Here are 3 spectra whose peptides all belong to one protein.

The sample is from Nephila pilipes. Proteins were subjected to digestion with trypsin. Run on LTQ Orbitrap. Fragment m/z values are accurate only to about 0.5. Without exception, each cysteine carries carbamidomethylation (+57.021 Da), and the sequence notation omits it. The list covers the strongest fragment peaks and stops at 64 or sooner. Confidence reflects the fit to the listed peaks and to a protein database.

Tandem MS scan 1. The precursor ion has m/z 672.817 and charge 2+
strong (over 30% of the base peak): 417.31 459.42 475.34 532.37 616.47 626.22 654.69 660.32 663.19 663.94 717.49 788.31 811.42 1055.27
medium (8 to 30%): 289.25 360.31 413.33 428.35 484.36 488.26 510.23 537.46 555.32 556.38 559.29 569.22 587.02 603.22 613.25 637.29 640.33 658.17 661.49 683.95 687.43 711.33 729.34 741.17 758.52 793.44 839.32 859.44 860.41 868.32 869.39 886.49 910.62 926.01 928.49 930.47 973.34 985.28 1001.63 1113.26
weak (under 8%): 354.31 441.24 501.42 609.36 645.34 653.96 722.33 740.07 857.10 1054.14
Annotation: y3 at 289.25; b5-H2O at 354.31; y4 at 360.31; y5 at 417.31; b6-H2O at 441.24; b6 at 459.42; y6 or a7 at 488.26; y7 or a8 at 559.29; y8 at 616.47; b9-H2O at 640.33; y9 at 687.43; b10-H2O at 711.33; b10 at 729.34; y10 at 758.52; y12 at 886.49; b13 at 928.49
Best match: GGEGASGAAAGAAGAGGR
Est. probability: 0.99

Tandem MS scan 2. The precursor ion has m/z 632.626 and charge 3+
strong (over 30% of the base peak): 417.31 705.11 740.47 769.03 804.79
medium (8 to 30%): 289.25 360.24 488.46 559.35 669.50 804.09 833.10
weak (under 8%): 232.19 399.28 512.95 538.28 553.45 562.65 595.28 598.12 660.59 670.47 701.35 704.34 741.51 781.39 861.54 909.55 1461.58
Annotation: y2 at 232.19; y3 at 289.25; y4 at 360.24; y5-H2O at 399.28; y5 at 417.31; y6 at 488.46; b5 at 538.28; y7 at 559.35; b6 at 595.28; b14^2 at 598.12; b16^2 at 669.50; b17^2 at 705.11; b18^2 at 740.47; b19^2 at 769.03; b8 at 781.39; b20^2 at 804.79; b21^2 at 833.10; b22^2 at 861.54; b10 at 909.55
Best match: YGPGYGGEGASGAAAAAAGAGGR
Est. probability: 0.99

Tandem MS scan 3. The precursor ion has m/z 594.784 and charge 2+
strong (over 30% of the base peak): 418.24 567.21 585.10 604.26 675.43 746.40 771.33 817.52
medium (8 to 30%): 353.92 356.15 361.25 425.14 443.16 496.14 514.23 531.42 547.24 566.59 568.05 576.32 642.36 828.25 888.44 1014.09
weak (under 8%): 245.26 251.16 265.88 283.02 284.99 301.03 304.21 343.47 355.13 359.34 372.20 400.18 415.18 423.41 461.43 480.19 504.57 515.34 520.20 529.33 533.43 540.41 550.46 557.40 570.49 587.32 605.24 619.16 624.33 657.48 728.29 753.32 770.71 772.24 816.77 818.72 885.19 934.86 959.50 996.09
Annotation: b4-H2O at 283.02; b4 at 301.03; y2 at 304.21; y3 at 361.25; b5 at 372.20; y4 at 418.24; b6-H2O at 425.14; b6 at 443.16; y11^2 at 480.19; b7-H2O at 496.14; b7 at 514.23; b7+i at 515.34; y5-H2O at 529.33; y5 at 547.24; a8 at 557.40; b8-H2O at 567.21; b8-H2O+i at 568.05; y6-NH3 at 587.32; y6 at 604.26; y6+i at 605.24; b9-H2O at 624.33; b9 at 642.36; y7 at 675.43; y8-H2O at 728.29; y8 at 746.40; b10-H2O at 753.32; b10 at 771.33; b10+i at 772.24; y9 at 817.52; y9+i at 818.72; b11 at 828.25; y10 at 888.44; y11 at 959.50
Best match: SAAAAAAAGEGGER
Est. probability: 0.99

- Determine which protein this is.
  Major ampullate spidroin 3C variant 1 (MaSp3C1, A0A8X6USJ2).